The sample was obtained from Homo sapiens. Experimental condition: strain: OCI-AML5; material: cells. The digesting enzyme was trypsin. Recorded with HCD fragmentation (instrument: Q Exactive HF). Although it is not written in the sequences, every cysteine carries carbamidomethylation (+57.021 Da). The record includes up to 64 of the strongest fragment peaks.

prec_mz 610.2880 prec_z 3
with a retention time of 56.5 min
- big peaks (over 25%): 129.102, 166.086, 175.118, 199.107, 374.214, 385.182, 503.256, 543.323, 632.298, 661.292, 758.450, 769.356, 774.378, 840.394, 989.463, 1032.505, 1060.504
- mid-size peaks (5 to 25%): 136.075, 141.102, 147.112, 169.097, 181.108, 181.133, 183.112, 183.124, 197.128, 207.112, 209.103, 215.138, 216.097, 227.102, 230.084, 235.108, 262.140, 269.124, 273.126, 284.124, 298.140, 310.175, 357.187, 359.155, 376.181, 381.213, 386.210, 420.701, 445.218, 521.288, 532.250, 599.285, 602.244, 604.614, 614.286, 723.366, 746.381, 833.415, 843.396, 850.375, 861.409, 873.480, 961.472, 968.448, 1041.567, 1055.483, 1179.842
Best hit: (+26.02)-RFDSELSQAHEEAQR, 0.75
Neutral mass: 1827.842 Da
Interpreted peaks: 175.118 = y1; 181.108 = int(AH-28); 183.124 = b1; 209.103 = int(AH); 216.097 = int(SQ); 357.187 = y3-17; 374.214 = y3; 376.181 = y6-18^2; 385.182 = y6^2; 420.701 = y7^2; 445.218 = b3; 503.256 = y4; 532.250 = b4; 599.285 = b10^2; 604.614 = parent-17^3; 614.286 = y5-18; 632.298 = y5; 661.292 = b5; 746.381 = a6; 769.356 = y6; 774.378 = b6; 833.415 = a7; 840.394 = y7; 843.396 = b7-18; 861.409 = b7; 961.472 = a8; 968.448 = y8; 989.463 = b8; 1032.505 = a9; 1055.483 = y9; 1060.504 = b9